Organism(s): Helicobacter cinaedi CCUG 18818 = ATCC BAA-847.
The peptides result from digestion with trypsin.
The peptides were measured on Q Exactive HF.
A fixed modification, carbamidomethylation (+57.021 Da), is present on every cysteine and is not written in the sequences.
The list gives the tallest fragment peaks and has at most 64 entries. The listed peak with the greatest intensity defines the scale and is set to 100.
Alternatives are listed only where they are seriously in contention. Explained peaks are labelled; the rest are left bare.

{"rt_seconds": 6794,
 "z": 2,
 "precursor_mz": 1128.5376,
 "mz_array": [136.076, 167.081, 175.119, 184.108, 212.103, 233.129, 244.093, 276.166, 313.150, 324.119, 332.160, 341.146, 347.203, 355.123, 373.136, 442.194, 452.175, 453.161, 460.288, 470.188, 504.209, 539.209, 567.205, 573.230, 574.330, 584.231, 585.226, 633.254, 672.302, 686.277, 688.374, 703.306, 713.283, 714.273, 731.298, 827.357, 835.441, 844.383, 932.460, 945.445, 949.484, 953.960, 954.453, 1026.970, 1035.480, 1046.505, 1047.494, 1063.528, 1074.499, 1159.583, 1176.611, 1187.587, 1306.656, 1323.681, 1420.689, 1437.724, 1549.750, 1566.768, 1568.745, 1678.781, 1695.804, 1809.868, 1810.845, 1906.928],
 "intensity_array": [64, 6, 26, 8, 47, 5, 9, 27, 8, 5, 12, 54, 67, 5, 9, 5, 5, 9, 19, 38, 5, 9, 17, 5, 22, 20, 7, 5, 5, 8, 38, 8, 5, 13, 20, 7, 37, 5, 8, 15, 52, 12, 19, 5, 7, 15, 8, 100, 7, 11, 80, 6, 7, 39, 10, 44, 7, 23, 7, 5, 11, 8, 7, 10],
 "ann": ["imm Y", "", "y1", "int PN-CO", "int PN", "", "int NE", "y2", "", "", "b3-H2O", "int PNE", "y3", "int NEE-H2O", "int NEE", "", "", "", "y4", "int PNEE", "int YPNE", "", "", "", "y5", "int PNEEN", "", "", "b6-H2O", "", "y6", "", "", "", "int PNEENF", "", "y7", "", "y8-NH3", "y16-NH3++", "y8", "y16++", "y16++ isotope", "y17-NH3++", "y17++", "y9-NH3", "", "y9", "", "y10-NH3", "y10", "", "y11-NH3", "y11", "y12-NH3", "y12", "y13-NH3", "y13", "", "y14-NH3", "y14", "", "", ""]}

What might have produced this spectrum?
VSYPNEENFLNNFNNIATR (firm)

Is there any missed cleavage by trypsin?
Missed cleavages: none.